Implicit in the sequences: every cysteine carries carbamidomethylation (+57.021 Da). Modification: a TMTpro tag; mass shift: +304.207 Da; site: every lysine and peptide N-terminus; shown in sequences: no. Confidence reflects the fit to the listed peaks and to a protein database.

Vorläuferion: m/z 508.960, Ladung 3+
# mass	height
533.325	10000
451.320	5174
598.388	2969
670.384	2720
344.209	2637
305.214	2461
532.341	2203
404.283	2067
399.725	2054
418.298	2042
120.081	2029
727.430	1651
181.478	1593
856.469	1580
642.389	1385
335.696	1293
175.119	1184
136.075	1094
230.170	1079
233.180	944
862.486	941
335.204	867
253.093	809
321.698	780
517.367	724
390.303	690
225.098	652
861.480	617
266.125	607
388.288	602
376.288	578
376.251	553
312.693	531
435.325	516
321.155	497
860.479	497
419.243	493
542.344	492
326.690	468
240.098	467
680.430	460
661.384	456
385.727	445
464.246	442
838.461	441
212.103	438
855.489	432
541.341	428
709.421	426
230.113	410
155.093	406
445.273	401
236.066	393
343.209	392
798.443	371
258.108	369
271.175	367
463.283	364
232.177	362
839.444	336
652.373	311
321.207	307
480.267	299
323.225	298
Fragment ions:
* 120.081 = Imm-F
* 225.098 = int(N[Deamidated]H-CO)
* 230.113 = int(QE-CO)
* 240.098 = int(QE-H2O)
* 253.093 = int(N[Deamidated]H)
* 258.108 = int(QE)
* 266.125 = int(HQ)
* 305.214 = intact tag
* 326.690 = b(3)-H2O^2+
* 335.696 = b(3)^2+
* 390.303 = a(1)
* 399.725 = b(4)^2+
* 418.298 = b(1)
* 419.243 = y(4)-H2O^2+
* 451.320 = y(1)
* 464.246 = b(5)^2+
* 533.325 = b(2)
* 598.388 = y(2)
* 642.389 = a(3)
* 652.373 = b(3)-H2O
* 670.384 = b(3)
* 709.421 = y(3)-H2O
* 727.430 = y(3)
* 798.443 = b(4)
* 838.461 = y(4)-NH3
* 855.489 = y(4)
Peptide: LN[Deamidated]HQEFK
Certainty: almost certain, 98%
Calculated monoisotopic mass: 1523.8593 Da | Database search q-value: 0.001 | Measured neutral mass: 1523.858 Da | Order taken from the database: none

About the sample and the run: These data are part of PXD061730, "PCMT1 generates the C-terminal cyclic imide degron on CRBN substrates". The study covers Homo sapiens and Mus musculus. The sample: run type: fraction series; material: hippocampus; tmt channels: wild type and Crbn knockout mice (4 each); fraction: 4. The digestion used trypsin. The mass spectrometer used was Orbitrap Eclipse, with HCD as the fragmentation method.